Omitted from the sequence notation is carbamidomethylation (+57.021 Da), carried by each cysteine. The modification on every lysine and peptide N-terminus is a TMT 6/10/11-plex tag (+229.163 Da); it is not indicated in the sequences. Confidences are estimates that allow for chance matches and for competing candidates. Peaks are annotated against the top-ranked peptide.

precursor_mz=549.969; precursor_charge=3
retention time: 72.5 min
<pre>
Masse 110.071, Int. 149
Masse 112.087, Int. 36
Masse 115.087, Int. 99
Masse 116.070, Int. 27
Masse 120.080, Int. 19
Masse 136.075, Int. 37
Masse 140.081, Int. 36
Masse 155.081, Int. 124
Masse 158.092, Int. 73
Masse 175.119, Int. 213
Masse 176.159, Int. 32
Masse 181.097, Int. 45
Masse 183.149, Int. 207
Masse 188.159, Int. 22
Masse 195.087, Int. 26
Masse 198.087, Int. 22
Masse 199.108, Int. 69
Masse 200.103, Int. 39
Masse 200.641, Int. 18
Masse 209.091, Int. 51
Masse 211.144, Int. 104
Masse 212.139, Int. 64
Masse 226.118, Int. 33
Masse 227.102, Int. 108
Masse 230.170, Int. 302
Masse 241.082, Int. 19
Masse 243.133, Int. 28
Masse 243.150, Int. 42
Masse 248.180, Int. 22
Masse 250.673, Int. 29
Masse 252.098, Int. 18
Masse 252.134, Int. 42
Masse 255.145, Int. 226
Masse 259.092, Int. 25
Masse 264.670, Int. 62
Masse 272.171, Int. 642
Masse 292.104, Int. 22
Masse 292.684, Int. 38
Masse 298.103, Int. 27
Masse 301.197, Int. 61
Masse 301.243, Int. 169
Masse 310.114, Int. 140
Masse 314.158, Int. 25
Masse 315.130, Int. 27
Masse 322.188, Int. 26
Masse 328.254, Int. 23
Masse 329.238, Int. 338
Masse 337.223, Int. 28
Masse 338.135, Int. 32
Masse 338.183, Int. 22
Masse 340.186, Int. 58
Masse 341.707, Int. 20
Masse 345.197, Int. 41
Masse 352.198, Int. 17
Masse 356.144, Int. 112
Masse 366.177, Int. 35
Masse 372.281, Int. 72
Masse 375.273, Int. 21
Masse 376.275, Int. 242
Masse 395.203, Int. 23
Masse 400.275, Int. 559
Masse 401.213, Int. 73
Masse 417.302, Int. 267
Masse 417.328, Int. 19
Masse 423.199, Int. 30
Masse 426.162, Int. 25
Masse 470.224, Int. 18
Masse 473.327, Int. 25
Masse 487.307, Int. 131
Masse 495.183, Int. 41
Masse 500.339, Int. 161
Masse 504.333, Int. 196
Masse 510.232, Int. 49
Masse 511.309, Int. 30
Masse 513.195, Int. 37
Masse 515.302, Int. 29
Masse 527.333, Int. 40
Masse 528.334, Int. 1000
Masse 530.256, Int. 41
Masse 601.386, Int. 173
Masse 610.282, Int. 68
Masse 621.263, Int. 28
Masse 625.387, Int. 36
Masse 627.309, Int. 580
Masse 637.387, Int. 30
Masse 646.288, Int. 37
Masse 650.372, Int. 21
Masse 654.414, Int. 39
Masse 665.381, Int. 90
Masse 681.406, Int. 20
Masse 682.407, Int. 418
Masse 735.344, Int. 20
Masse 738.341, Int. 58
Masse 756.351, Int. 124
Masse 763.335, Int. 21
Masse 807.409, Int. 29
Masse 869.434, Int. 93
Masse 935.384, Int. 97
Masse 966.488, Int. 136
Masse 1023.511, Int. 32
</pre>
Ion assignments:
175.119  y1 +R
272.171  y2 +P
401.213  y3 +E
530.256  y4 +E
627.309  y5 +P
314.158  y5 2+
756.351  y6 +E
869.434  y7 +L
966.488  y8 +P
1023.511  y9 +G
329.238  b1 +V
400.275  b2 +A
528.334  b3 +Q
625.387  b4 +P
682.407  b5 +G
158.092  y1-NH3
255.145  y2-NH3
610.282  y5-NH3
738.341  y6-H2O
511.309  b3-NH3
665.381  b5-NH3
301.243  a1
372.281  a2
500.339  a3
654.414  a5
155.081  internal-PG
183.149  internal-PL-CO
199.108  internal-EP-CO
200.103  internal-AQ
209.091  internal-EP-H2O
211.144  internal-PL
226.118  internal-QP
227.102  internal-EP
241.082  internal-EE-H2O
243.133  internal-LE
252.134  internal-PGP
259.092  internal-EE
338.135  internal-EPE-H2O
340.186  internal-PLE
356.144  internal-EPE
112.087  imm. R-NH3
230.170  tag ion
Plausible peptides:
1) VAQPGPLEPEEPR, probability 99%
Chemical formula: C70[13C]4H119N18[15N]O23
Monoisotopic mass: 1646.8831 Da
Share of listed intensity explained: 69%
Cleavages seen: 12 of 12
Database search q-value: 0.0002
Species: Homo sapiens
Observed mass: 1646.885 Da

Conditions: In terms of species, the sample is from Homo sapiens. Sample details: strain: KKU-213; material: biliary tract cancer cells; extract: whole proteome. Enzyme used for proteolysis: trypsin. Acquisition was done on Q Exactive.